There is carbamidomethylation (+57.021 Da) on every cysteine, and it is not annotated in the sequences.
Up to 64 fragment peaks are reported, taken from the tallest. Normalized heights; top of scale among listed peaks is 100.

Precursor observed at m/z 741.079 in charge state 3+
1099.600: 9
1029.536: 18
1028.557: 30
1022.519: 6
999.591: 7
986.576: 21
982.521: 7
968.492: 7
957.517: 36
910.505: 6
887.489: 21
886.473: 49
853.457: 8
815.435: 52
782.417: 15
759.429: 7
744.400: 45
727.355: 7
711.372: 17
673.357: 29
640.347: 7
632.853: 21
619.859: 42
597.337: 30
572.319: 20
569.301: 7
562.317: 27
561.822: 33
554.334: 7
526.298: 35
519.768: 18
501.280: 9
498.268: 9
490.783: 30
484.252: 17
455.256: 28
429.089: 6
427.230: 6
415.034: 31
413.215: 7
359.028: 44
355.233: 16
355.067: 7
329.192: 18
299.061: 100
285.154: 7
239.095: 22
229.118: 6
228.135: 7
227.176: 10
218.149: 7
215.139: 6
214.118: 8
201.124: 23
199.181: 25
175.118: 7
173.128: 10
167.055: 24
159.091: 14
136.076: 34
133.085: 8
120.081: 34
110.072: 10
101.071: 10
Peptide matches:
1. LLQGAAAAAAAAAAAAAAAATATAGPR (prob. 0.99)
Modifications: none; Molecular formula: C94H161N31O31; Theoretical neutral mass: 2220.1975 Da; Bond coverage: 14 of 26; Protein match: Homeobox protein ARX (ARX, Q96QS3); Residues: 96-122; Species: Homo sapiens; Observed mass: 2220.215 Da
Peak assignments:
1099.600: 9 y13
1029.536: 18 ?
1028.557: 30 y12
1022.519: 6 ?
999.591: 7 ?
986.576: 21 ?
982.521: 7 ?
968.492: 7 ?
957.517: 36 y11
910.505: 6 ?
887.489: 21 ?
886.473: 49 y10
853.457: 8 ?
815.435: 52 y9
782.417: 15 ?
759.429: 7 ?
744.400: 45 y8
727.355: 7 ?
711.372: 17 ?
673.357: 29 y7
640.347: 7 ?
632.853: 21 ?
619.859: 42 ?
597.337: 30 ?
572.319: 20 y6
569.301: 7 ?
562.317: 27 ?
561.822: 33 ?
554.334: 7 b6
526.298: 35 ?
519.768: 18 ?
501.280: 9 y5
498.268: 9 ?
490.783: 30 ?
484.252: 17 y5-NH3
455.256: 28 ?
429.089: 6 ?
427.230: 6 ?
415.034: 31 ?
413.215: 7 ?
359.028: 44 ?
355.233: 16 b3
355.067: 7 ?
329.192: 18 y3
299.061: 100 ?
285.154: 7 int. AAAA
239.095: 22 ?
229.118: 6 ?
228.135: 7 ?
227.176: 10 b2
218.149: 7 ?
215.139: 6 ?
214.118: 8 int. AAA
201.124: 23 ?
199.181: 25 a2
175.118: 7 y1
173.128: 10 ?
167.055: 24 ?
159.091: 14 ?
136.076: 34 ?
133.085: 8 ?
120.081: 34 ?
110.072: 10 ?
101.071: 10 immonium Q

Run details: Biological source: Homo sapiens. Conditions of this sample: material: prostate tissue, FFPE radical prostatectomy; extract: whole cell protein extract, FASP digest; method: super-SILAC spike-in, SAX fractionation, Q Exactive. The digestion used trypsin. Fragmentation method: HCD.